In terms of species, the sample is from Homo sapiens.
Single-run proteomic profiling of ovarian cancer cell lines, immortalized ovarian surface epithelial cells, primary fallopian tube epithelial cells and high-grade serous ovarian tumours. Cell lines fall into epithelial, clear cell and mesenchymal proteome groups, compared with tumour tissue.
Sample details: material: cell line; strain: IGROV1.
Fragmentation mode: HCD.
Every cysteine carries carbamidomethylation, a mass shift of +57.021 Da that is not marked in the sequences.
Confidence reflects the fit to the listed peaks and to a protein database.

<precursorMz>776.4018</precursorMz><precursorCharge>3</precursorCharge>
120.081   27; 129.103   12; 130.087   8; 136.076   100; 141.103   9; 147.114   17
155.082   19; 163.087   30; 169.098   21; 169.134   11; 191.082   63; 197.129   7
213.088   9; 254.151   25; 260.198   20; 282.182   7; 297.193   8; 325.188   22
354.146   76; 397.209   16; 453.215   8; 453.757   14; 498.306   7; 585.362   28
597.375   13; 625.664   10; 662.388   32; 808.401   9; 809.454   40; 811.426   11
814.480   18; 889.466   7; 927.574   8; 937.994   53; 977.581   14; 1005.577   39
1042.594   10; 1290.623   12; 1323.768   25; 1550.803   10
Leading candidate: (+43.01)-FYVPGVAPINFHQNDPVEIK
Estimated confidence: 0.90
Precursor error: +3.8 ppm
Source protein: Transmembrane 9 superfamily member 4 (TM9SF4, Q92544)
Location: 24-43
Protein's organism: Homo sapiens
Precursor neutral mass: 2326.184 Da
Residues the ladder does not order: G5-V6, P8-D15, P16-E18
Annotated peaks: immonium F 120.081, y1-H2O 129.103, y1-NH3 130.087, immonium Y 136.076, int. AP-CO 141.103, y1 147.114, int. PG 155.082, a1 163.087, int. AP 169.098, int. VP-CO 169.134, b1 191.082, int. VP 197.129, int. DP 213.088, int. VPG 254.151, y2 260.198, int. API 282.182, int. PIN 325.188, b2 354.146, b3 453.215, y5 585.362, y17+++ 625.664, y14++ 811.426, y16++ 889.466, y17++ 937.994, y13 1550.803